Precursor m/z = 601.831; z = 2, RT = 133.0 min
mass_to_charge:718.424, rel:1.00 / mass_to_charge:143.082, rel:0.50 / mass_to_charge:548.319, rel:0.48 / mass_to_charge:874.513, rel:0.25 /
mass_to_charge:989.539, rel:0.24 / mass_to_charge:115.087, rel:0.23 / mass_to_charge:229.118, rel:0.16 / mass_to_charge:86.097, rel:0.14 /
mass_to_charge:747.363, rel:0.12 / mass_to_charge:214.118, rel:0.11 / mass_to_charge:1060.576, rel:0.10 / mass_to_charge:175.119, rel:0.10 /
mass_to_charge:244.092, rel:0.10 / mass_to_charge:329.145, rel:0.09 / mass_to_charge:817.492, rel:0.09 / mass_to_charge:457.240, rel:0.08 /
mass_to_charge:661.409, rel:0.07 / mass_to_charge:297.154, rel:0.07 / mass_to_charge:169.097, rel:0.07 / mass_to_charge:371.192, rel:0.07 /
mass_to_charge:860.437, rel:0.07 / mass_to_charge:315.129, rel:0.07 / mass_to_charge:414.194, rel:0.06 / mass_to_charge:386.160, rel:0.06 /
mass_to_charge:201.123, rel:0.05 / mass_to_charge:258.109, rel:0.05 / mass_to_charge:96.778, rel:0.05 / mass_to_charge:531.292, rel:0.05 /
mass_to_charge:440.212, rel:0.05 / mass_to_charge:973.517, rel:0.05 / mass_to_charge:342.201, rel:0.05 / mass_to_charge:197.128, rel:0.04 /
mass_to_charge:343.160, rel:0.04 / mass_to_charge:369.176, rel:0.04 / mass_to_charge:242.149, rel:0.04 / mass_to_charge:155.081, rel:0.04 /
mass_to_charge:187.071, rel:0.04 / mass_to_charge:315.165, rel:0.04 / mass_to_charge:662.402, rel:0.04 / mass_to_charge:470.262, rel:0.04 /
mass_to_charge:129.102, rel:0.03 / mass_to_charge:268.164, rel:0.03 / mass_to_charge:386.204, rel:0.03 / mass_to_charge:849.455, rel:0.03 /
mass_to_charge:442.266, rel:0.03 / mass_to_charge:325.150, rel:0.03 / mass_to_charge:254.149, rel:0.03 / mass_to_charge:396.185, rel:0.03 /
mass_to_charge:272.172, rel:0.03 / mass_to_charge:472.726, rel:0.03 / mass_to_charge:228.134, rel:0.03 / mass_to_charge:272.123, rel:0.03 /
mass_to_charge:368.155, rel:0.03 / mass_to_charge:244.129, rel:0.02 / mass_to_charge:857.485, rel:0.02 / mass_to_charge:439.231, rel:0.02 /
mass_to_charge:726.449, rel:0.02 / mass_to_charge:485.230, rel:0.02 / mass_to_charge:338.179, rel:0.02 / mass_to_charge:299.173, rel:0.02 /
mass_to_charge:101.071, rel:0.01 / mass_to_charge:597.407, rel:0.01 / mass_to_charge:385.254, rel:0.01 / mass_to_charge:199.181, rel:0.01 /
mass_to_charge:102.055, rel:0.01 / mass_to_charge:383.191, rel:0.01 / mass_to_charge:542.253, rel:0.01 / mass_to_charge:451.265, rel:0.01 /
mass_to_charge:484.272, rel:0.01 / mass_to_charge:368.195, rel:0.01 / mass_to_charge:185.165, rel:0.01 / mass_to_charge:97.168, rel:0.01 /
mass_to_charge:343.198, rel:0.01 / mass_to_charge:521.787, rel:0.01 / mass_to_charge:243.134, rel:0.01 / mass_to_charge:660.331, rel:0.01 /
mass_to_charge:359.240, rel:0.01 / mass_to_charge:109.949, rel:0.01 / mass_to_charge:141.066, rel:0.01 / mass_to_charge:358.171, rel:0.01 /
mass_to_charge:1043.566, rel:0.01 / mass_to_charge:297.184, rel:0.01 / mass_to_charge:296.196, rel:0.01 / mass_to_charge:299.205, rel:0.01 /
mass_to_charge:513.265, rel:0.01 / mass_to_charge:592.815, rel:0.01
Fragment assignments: y1 at 175.119, y2 at 338.179, y3 at 451.265, y4 at 548.319, y6 at 718.424, y7 at 817.492, y8 at 874.513, y9 at 989.539, y10 at 1060.576, b2 at 143.082, b3 at 214.118, b4 at 329.145, b6 at 485.230, b7 at 542.253, y4-NH3 at 531.292, y8-NH3 at 857.485, b5-H2O at 368.155, a2 at 115.087, a6 at 457.240, int AN(deam) at 187.071, int AN(deam)G at 244.092, int AAN(deam) at 258.109, int GLP at 268.164, int N(deam)GV at 272.123, int AAN(deam)G at 315.129, int AN(deam)GV at 343.160, imm. L/I at 86.097
Hits: {"AAAN(deam)GVGLPLYR": 0.99}
Intensity explained: 67%
Cleavages seen: 10 of 11
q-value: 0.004
Order not fixed by the main ion series: none

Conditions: Proteolysis: trypsin. The measurements used Q Exactive as the mass spectrometer and HCD for fragmentation.